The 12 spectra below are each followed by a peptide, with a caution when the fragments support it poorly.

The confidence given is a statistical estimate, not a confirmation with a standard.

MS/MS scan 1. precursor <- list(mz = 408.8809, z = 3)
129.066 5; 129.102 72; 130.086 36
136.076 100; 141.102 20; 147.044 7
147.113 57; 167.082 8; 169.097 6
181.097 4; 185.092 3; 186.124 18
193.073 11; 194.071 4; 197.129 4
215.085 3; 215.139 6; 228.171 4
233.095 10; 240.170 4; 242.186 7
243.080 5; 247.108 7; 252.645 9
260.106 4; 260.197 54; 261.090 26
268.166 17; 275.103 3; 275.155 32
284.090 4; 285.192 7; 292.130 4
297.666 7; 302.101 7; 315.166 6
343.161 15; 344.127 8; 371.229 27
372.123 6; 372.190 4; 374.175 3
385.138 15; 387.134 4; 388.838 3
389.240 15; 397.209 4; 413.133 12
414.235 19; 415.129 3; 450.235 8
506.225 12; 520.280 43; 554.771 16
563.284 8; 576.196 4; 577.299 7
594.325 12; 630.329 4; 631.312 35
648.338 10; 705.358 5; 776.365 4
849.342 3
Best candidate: VK[+57.0215]EYQMELK (fair); alternatively [+57.0215]-VKEYQMELK (speculative)
Localization is not certain.
Marked peaks for the leading candidate: y1-H2O (129.102), y1-NH3 (130.086), Y immonium (136.076), y1 (147.113), internal ME-CO (233.095), y2-H2O (242.186), internal ME-H2O (243.080), internal QM (260.106), y2 (260.197), internal ME (261.090), b2-NH3 (268.166), b2 (285.192), internal YQ (292.130), internal K[+57.0215]E (315.166), y3-H2O (371.229), internal MEL (374.175), y3 (389.240), b3-NH3 (397.209), b3 (414.235), y4 (520.280), y8-NH3++ (554.771), y8++ (563.284), b4 (577.299), y5-H2O (630.329), y5-NH3 (631.312), y5 (648.338), b5 (705.358)

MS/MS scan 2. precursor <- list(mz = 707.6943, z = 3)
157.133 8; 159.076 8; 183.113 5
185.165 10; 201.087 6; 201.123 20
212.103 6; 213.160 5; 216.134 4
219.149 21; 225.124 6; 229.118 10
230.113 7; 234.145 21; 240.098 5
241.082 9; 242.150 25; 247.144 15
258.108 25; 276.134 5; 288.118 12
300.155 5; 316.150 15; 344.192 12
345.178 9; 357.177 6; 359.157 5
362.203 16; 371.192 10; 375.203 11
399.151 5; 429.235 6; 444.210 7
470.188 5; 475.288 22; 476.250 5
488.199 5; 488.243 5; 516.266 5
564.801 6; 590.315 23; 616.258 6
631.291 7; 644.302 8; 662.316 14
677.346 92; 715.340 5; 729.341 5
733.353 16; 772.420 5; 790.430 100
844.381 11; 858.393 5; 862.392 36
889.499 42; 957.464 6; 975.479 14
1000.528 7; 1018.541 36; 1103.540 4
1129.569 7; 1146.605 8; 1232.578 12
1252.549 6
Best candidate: VFQTE[+57.0215]AELQEVISDLQSK (good)
Marked peaks: internal IS-H2O (183.113), internal VI-CO (185.165), internal AE (201.087), internal IS (201.123), internal QT-H2O (212.103), internal VI (213.160), y2-H2O (216.134), a2 (219.149), internal EV (229.118), internal QT (230.113), y2 (234.145), internal E[+57.0215]A-H2O (240.098), internal LQ (242.150), b2 (247.144), internal E[+57.0215]A (258.108), internal FQ (276.134), internal TE[+57.0215] (288.118), internal ISD (316.150), y3-H2O (344.192), y3-NH3 (345.178), internal QEV (357.177), internal TE[+57.0215]A (359.157), y3 (362.203), internal ELQ (371.192), b3 (375.203), internal EVIS (429.235), internal SDLQ (444.210), y4 (475.288), b4 (476.250), internal TE[+57.0215]AE (488.199), y10-H2O++ (564.801), y5 (590.315), b5-H2O (644.302), b5 (662.316), y6 (677.346), b6-H2O (715.340), b6 (733.353), y7-H2O (772.420), y7 (790.430), b7-H2O (844.381), b7 (862.392), y8 (889.499), b8-H2O (957.464), b8 (975.479), y9-H2O (1000.528), y9 (1018.541), b9 (1103.540), y10-NH3 (1129.569), y10 (1146.605), b10 (1232.578)

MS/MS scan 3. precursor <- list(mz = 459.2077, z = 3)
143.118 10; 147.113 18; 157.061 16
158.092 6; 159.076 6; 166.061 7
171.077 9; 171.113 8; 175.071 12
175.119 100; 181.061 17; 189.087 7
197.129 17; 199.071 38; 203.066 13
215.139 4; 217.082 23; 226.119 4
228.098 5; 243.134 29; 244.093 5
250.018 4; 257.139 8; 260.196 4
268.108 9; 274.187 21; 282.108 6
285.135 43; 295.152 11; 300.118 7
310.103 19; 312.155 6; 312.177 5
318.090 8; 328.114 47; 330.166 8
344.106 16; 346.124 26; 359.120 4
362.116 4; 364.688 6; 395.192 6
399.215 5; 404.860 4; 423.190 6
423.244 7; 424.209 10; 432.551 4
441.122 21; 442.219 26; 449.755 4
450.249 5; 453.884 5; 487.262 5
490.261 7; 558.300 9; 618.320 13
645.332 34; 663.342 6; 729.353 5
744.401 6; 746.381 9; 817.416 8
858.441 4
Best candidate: SDADENVSASD[-18.0106]KR (tentative); alternatively SDADENVSAS[-18.0106]DKR (speculative)
Localization is not certain.
Marked peaks for the leading candidate: y1-NH3 (158.092), a2 (175.071), y1 (175.119), b2 (203.066), internal DEN (359.120), y4 (487.262), y5 (558.300), y6 (645.332), y7 (744.401), y8 (858.441)

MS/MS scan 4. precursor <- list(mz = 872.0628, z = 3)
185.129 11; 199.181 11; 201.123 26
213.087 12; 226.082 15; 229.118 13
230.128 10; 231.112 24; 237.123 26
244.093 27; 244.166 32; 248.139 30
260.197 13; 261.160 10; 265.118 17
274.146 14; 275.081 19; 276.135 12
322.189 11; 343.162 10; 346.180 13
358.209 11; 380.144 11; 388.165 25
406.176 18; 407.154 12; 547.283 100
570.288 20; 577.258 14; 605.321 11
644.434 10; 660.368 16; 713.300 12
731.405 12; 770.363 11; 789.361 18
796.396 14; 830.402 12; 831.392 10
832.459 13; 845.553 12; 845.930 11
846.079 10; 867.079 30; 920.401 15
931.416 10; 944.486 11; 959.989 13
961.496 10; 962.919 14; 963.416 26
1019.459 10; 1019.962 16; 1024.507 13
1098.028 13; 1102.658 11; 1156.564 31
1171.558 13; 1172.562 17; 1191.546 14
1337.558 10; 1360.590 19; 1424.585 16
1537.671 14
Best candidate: AVENYINC[+57.0215]LLSGEEHDM[+15.9949]W[+15.9949]VFR (tentative)
Marked peaks: y2 (322.189), b5 (577.258), y4-H2O (605.321), y5 (770.363), y15++ (962.919), y15++ M+1 (963.416), y16++ (1019.459), y16++ M+1 (1019.962), b10-H2O (1172.562), y10 (1337.558), y11-CH4SO (1360.590), y11 (1424.585), y12 (1537.671)

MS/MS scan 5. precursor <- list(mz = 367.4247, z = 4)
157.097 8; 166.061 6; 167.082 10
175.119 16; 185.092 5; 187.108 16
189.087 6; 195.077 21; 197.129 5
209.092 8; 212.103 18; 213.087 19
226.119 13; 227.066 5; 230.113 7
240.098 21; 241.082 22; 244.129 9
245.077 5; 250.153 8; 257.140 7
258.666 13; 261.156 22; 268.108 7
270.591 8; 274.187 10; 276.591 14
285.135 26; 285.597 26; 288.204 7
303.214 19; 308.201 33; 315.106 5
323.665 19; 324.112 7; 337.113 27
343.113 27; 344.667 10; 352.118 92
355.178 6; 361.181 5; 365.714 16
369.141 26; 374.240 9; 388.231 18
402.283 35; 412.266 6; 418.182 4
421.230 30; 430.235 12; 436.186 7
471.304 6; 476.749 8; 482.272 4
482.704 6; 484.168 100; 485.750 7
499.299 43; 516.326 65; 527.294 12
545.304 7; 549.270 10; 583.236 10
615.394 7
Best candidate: FHSMK[+57.0215]M[+15.9949]EEINK (speculative); alternatively FHSM[+57.0215]KM[+15.9949]EEINK (speculative)
Localization is not certain.
Marked peaks for the leading candidate: b5+++ (230.113), y2-NH3 (244.129), a2 (257.140), y2 (261.156), b2 (285.135), b5++ (344.667), y3 (374.240), b6++ (418.182), b7++ (482.704)

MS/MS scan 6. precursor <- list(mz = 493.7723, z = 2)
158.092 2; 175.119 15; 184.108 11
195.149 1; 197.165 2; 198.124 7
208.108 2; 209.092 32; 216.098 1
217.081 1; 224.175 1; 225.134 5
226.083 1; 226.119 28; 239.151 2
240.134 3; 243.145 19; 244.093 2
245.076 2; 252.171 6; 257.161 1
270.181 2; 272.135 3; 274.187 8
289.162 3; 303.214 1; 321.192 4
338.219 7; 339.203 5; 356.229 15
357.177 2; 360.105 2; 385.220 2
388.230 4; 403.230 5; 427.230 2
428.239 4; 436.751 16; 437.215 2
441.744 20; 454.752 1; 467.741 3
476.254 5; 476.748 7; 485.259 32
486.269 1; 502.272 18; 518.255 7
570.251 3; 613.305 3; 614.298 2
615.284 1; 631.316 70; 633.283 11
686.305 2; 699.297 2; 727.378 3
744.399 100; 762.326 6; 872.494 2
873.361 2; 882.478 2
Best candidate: NKLQ[+0.9840]NVNR (good)
Marked peaks: y1-NH3 (158.092), y1 (175.119), internal Q[+0.9840]N-CO (216.098), b2-H2O (225.134), b2-NH3 (226.119), b2 (243.145), internal Q[+0.9840]N (244.093), y2-NH3 (272.135), y2 (289.162), b3-H2O (338.219), b3-NH3 (339.203), b3 (356.229), internal LQ[+0.9840]N (357.177), y3 (388.230), y7-NH3++ (428.239), y7++ (436.751), parent-NH3++ (485.259), y4 (502.272), y5 (631.316), y6-NH3 (727.378), y6 (744.399), y7 (872.494)

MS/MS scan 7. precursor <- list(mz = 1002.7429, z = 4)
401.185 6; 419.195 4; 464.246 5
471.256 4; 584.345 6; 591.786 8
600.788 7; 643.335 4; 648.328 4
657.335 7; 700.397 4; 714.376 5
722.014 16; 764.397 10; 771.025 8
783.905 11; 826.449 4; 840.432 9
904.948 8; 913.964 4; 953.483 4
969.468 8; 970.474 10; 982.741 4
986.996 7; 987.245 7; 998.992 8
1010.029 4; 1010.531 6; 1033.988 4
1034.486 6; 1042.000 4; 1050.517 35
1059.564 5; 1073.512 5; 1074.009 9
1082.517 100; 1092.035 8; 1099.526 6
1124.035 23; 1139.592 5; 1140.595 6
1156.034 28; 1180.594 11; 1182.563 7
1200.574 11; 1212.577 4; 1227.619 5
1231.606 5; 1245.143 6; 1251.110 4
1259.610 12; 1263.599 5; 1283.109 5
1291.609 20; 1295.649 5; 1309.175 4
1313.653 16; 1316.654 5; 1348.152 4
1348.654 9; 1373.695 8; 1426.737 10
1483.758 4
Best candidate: LKNDIEEQETLLGTIM[+15.9949]PEEESAK[+57.0215]VC[+57.0215]LTDVTIMER (speculative); alternatively LKNDIEEQETLLGTIM[+15.9949]PEEESAKVC[+57.0215]LTDVTIM[+57.0215]ER (speculative)
Localization is not certain.
Marked peaks for the leading candidate: internal GTIM[+15.9949] (419.195), b4 (471.256), b5 (584.345), b10-H2O++ (591.786), b10++ (600.788), b11-H2O++ (648.328), b11++ (657.335), y18+++ (722.014), y19+++ (771.025), b14-H2O++ (783.905), y14++ (840.432), y15++ (904.948), b16-H2O++ (913.964), y16++ (969.468), y17++ (1033.988), y17++ M+1 (1034.486), y18-H2O++ (1073.512), y18-NH3++ (1074.009), y18++ (1082.517), b9 (1099.526), y19-CH4SO++ (1124.035), y19++ (1156.034), b10-H2O (1182.563), b10 (1200.574), y20++ (1212.577), y22-CH4SO++ (1259.610), y22++ (1291.609), b11-H2O (1295.649), b11 (1313.653), y23++ (1348.152), y23++ M+1 (1348.654), b12 (1426.737), b13 (1483.758)

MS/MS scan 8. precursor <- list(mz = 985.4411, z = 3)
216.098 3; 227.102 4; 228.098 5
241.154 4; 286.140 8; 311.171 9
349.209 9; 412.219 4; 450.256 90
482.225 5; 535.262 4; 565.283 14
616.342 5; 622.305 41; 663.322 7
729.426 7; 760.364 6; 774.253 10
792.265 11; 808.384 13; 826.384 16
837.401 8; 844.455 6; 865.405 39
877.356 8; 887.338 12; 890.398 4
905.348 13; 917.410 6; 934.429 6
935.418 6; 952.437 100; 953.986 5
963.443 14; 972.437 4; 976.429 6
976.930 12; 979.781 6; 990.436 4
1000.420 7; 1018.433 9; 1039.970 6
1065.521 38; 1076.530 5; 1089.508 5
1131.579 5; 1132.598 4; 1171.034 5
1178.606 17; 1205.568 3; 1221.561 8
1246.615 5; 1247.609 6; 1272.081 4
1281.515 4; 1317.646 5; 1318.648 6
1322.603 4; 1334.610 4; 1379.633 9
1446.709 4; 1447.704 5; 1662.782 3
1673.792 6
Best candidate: GLDYENKDWC[+57.0215]PELEELHYQAAW[+31.9898]R (good)
Marked peaks: b3 (286.140), y7++ (482.225), y4 (535.262), y5 (663.322), y6 (826.384), y13++ (837.401), y20+++ (890.398), y14++ (917.410), b8 (935.418), y7 (963.443), y8 (1076.530), y9 (1205.568), b10 (1281.515), y10 (1334.610), y11 (1447.704), y13 (1673.792)

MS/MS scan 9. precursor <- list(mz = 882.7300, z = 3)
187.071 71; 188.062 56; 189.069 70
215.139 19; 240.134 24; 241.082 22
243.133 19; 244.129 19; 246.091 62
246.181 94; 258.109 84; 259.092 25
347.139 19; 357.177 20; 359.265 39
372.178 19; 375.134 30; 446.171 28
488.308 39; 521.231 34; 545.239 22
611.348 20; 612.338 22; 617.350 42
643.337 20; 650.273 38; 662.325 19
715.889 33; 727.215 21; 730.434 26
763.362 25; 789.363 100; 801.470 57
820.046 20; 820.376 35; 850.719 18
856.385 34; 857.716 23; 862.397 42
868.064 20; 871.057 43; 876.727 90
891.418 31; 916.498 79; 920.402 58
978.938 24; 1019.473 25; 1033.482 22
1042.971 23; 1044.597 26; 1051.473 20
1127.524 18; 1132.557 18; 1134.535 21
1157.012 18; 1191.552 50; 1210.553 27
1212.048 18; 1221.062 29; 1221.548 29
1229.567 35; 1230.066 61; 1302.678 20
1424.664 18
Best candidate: GMGEAVQEFVDKEEKDAIEELVK with an iron(III) ion in place of three protons (+52.911 Da); the site is not settled (good)
Marked peaks: internal GE (187.071), b2 (189.069), internal IE-CO (215.139), internal EE-H2O (241.082), internal IE (243.133), internal DK (244.129), b3 (246.091), y2 (246.181), internal GEA (258.109), internal EE (259.092), a4 (347.139), internal GEAV (357.177), y3 (359.265), internal IEE (372.178), b4 (375.134), b5 (446.171), y4 (488.308), b6 (545.239), y5 (617.350), y12++ (715.889), y6 (730.434), y7 (801.470), y21+++ (820.046), y21+++ M+1 (820.376), parent-H2O+++ (876.727), y8 (916.498), y16-NH3++ (978.938), y17-NH3++ (1042.971), y9 (1044.597), y17++ (1051.473), y19-H2O++ (1127.524), y21++ (1229.567), y21++ M+1 (1230.066), y11 (1302.678)

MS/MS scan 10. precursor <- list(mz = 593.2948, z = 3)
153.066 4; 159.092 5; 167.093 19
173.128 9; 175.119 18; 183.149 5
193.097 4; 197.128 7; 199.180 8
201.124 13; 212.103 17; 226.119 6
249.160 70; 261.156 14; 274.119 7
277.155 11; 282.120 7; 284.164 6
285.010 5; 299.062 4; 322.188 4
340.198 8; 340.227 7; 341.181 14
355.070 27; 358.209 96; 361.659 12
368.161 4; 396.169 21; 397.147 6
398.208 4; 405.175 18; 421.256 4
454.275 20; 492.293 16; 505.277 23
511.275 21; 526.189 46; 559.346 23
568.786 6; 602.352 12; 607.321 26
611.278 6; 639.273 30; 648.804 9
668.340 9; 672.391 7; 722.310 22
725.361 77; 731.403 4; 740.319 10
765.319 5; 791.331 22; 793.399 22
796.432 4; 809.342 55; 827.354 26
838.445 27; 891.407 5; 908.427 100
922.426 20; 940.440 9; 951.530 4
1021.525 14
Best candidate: H[+57.0215]SDELTSLLGYFPNK (fair); alternatively [+57.0215]-HSDELTSLLGYFPNK (speculative)
Localization is not certain.
Marked peaks for the leading candidate: a1 (167.093), internal SL-CO (173.128), internal SL (201.124), internal PN (212.103), y2 (261.156), b2 (282.120), y3-H2O (340.198), y3-NH3 (341.181), y3 (358.209), b6-H2O++ (361.659), internal GYF (368.161), b3 (397.147), b7-H2O++ (405.175), y4 (505.277), y9-NH3++ (511.275), b4 (526.189), a5 (611.278), b5 (639.273), y5 (668.340), b6-H2O (722.310), y6 (725.361), b6 (740.319), b7-H2O (809.342), b7 (827.354), y7 (838.445), b8-H2O (922.426), b8 (940.440), y8 (951.530)

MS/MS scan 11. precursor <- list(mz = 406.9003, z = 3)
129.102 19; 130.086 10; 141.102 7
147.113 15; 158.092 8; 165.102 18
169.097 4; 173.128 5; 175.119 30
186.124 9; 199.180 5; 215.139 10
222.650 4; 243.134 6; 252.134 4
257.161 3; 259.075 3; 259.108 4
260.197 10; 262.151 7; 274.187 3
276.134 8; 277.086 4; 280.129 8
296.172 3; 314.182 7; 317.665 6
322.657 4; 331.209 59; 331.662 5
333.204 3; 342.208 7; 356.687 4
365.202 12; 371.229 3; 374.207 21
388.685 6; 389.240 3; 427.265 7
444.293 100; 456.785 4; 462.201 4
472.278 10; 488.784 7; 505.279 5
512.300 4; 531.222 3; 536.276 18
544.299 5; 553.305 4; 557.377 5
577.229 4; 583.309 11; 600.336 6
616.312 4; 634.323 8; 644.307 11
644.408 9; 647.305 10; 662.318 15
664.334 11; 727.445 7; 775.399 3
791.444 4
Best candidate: IEK[+57.0215]M[+15.9949]SILGVR (fair)
Marked peaks: y1-NH3 (158.092), y1 (175.119), a2 (215.139), y4++ (222.650), b2 (243.134), y2-NH3 (257.161), y2 (274.187), y3-NH3 (314.182), b5-H2O++ (322.657), y3 (331.209), b5++ (331.662), internal SILG (371.229), y4-NH3 (427.265), y4 (444.293), y8-CH4SO++ (456.785), internal EK[+57.0215]M[+15.9949] (462.201), y8++ (488.784), y9-H2O++ (544.299), y9++ (553.305), y5 (557.377), a5 (634.323), b5-H2O (644.307), y6 (644.408), b5 (662.318), y7-CH4SO (727.445), b6 (775.399), y7 (791.444)

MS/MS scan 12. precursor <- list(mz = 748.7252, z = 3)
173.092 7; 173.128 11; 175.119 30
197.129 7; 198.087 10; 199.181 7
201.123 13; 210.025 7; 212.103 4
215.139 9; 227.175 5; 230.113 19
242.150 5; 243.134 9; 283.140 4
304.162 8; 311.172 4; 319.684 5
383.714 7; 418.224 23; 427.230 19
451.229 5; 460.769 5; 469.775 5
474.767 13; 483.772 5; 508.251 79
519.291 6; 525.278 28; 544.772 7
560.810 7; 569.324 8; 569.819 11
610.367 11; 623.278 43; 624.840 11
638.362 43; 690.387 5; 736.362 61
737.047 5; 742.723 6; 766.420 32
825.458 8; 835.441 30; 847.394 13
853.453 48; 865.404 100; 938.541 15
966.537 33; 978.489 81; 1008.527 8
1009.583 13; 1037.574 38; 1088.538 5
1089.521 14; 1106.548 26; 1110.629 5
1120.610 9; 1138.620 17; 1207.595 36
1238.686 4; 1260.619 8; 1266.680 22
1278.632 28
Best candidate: ARD[-18.0106]SLIQSLATQLELDGFER (tentative); alternatively ARDS[-18.0106]LIQSLATQLELDGFER (speculative)
Localization is not certain.
Marked peaks for the leading candidate: internal AT (173.092), internal SL-CO (173.128), y1 (175.119), b4-NH3++ (198.087), internal LI-CO (199.181), internal SL (201.123), internal TQ-H2O (212.103), internal LE-CO (215.139), internal LI (227.175), internal TQ (230.113), internal IQ (242.150), internal LE (243.134), y2 (304.162), b6-NH3++ (311.172), b6++ (319.684), b7++ (383.714), b8-H2O++ (418.224), b8++ (427.230), y3 (451.229), b9-H2O++ (474.767), b9++ (483.772), y4 (508.251), b10++ (519.291), b5 (525.278), y9-H2O++ (544.772), b11-H2O++ (560.810), b11++ (569.819), a6 (610.367), y5 (623.278), b12-H2O++ (624.840), b6 (638.362), b13++ (690.387), y6 (736.362), parent-H2O+++ (742.723), b7 (766.420), a8 (825.458), b8-H2O (835.441), y7-H2O (847.394), b8 (853.453), y7 (865.404), a9 (938.541), b9 (966.537), y8 (978.489), a10 (1009.583), b10 (1037.574), y9-H2O (1088.538), y9-NH3 (1089.521), y9 (1106.548), a11 (1110.629), b11-H2O (1120.610), b11 (1138.620), y10 (1207.595), a12 (1238.686), y11-H2O (1260.619), b12 (1266.680), y11 (1278.632)

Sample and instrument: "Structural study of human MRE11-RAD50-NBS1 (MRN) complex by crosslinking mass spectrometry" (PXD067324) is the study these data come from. The sample under study is from Homo sapiens. Digestion was done with trypsin. Instrument = Orbitrap Exploris 480. These are deconvoluted peaks, so an ion of higher charge, the precursor included, can appear at its 1+ m/z.